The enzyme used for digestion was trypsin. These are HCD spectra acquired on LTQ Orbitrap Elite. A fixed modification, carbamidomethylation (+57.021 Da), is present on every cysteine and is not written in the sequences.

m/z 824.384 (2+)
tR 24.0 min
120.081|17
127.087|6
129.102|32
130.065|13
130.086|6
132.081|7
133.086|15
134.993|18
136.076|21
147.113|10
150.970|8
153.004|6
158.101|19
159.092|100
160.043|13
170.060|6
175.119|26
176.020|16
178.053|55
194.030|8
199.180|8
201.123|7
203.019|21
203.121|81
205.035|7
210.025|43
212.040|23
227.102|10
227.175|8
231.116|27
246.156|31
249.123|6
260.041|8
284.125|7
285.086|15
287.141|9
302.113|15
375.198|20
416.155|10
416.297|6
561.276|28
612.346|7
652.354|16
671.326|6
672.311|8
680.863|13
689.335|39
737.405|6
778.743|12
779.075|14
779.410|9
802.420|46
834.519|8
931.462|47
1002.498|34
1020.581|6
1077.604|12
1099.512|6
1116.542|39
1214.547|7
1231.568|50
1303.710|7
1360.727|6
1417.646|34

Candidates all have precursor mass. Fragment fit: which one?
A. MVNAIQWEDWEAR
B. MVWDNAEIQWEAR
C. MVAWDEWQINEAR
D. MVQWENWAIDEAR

B

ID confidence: 0.99
Peak assignments: 159.09 W immonium; 203.12 a2; 1231.57 y10; 931.46 y7; 802.42 y6; 689.34 y5; 1116.54 y9; 1417.65 y11; 1002.50 y8; 246.16 y2; 561.28 y4; 231.12 b2; 175.12 y1; 375.20 y3; 302.11 internal WD; 416.16 internal WDN; 672.31 y5-NH3; 1214.55 y10-NH3; 1099.51 y9-NH3; 671.33 y5-H2O